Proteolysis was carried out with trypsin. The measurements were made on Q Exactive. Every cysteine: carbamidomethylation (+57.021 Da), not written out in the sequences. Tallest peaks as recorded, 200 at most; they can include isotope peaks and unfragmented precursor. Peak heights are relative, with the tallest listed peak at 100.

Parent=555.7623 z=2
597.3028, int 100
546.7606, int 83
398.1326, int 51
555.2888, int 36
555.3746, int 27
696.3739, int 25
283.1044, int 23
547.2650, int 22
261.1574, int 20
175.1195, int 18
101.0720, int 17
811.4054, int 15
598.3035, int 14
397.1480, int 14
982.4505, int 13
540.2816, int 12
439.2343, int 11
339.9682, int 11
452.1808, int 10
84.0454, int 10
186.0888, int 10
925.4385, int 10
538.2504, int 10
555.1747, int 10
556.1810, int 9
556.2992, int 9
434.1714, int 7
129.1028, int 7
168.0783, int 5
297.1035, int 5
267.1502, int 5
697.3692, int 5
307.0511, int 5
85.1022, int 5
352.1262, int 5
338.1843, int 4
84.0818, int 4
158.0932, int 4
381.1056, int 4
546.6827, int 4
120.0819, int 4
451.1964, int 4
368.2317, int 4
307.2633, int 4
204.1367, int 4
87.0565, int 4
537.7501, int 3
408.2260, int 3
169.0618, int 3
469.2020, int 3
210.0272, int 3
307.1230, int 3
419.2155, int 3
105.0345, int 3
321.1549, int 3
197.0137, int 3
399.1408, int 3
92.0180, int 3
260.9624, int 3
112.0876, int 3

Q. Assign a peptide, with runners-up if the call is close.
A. QGNDVGTTYR
Probability correct: 99%

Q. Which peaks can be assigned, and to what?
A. 84.0454 is immonium Q-NH3, 87.0565 is immonium N, 101.0720 is a1, 112.0876 is immonium R-NH3, 158.0932 is a2, 168.0783 is b2-H2O, 169.0618 is b2-NH3, 175.1195 is y1, 186.0888 is b2, 283.1044 is b3-NH3, 321.1549 is y2-NH3, 338.1843 is y2, 397.1480 is b4-H2O, 398.1326 is b4-NH3, 439.2343 is y3, 540.2816 is y4, 546.7606 is parent-H2O 2+, 547.2650 is parent-H2O 2+ isotope, 597.3028 is y5, 598.3035 is y5 isotope, 696.3739 is y6, 811.4054 is y7, 925.4385 is y8, 982.4505 is y9

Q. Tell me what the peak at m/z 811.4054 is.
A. The peak at m/z 811.4054 is the ion y7, which here means the last 7 residues (DVGTTYR), charge 1+.

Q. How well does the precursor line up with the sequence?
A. Using the theoretical m/z of 555.7624, one obtains an error of -0.1 ppm.

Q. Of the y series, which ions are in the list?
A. y1, y2, y3, y4, y5, y6, y7, y8 and y9.